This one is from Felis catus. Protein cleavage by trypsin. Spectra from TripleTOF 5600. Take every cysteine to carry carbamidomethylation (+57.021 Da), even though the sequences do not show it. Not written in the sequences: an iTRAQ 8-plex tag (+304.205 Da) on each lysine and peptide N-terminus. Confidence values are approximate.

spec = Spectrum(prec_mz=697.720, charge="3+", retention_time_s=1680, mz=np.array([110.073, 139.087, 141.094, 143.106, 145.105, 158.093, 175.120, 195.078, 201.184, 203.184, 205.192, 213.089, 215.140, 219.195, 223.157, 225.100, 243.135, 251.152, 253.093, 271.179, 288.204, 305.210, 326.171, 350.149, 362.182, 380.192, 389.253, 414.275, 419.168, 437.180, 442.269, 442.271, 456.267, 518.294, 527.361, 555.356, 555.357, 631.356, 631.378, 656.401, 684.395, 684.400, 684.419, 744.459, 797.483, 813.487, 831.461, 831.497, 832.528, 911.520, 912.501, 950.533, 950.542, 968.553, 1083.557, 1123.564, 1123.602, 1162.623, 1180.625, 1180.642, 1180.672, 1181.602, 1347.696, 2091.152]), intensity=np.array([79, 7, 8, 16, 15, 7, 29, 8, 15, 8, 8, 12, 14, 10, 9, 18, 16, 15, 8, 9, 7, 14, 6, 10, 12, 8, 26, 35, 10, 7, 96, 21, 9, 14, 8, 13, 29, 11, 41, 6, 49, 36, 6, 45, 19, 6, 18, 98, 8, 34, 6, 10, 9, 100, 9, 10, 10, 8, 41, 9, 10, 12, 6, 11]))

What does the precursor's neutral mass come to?
2090.138 Da [(m/z − 1.00728) × 3].

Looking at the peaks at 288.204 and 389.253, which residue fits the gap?
The step is 101.049; threonine (T) has residue mass 101.048 and matches it.

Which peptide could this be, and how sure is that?
HLEINPDHSIIETLR
Confidence: firm

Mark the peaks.
175.120 [y1] | 288.204 [y2] | 389.253 [y3] | 518.294 [y4] | 631.378 [y5] | 744.459 [y6] | 831.497 [y7] | 968.553 [y8] | 1180.625 [y10] | 442.271 [b1] | 555.356 [b2] | 684.400 [b3] | 797.483 [b4] | 911.520 [b5] | 456.267 [b5(2+)] | 1123.602 [b7] | 1347.696 [b9] | 158.093 [y1-NH3] | 271.179 [y2-NH3] | 813.487 [y7-H2O] | 950.542 [y8-H2O] | 1162.623 [y10-H2O] | 414.275 [a1] | 527.361 [a2] | 656.401 [a3] | 2091.152 [prec] | 213.089 [int PD] | 215.140 [int TL] | 225.100 [int HS] | 243.135 [int LE] | 253.093 [int DH] | 437.180 [int PDHS] | 110.073 [immonium H]